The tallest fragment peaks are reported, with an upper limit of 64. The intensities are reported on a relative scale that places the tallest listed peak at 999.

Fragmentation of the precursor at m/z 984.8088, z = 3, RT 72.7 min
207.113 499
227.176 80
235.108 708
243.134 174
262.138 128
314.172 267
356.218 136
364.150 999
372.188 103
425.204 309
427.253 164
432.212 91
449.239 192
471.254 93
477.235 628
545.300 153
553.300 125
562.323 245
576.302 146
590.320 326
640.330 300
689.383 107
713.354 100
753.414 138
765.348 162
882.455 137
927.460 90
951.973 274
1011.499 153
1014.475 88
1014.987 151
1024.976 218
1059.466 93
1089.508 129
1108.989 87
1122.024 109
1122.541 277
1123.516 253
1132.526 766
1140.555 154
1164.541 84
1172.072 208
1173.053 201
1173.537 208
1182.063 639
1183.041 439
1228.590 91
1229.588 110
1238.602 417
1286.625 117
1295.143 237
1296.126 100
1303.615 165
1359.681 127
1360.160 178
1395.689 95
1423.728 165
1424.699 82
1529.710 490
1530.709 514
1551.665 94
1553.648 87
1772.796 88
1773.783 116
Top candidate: unidentified
Observed mass: 2951.405 Da

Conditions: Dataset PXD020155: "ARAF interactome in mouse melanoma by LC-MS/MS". Organism: Mus musculus. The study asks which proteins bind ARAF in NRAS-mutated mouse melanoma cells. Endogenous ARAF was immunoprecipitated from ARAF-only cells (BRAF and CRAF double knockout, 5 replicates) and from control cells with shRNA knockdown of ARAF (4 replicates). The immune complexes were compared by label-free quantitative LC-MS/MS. Sample details: strain: NRAS-mutated mouse melanoma cells; material: cultured melanoma cells; medium: HAM F-12 with 10% fetal bovine serum; extract: anti-ARAF immunoprecipitation, on-bead tryptic digest. Protease: trypsin. Run on Q Exactive HF-X, fragmented with HCD.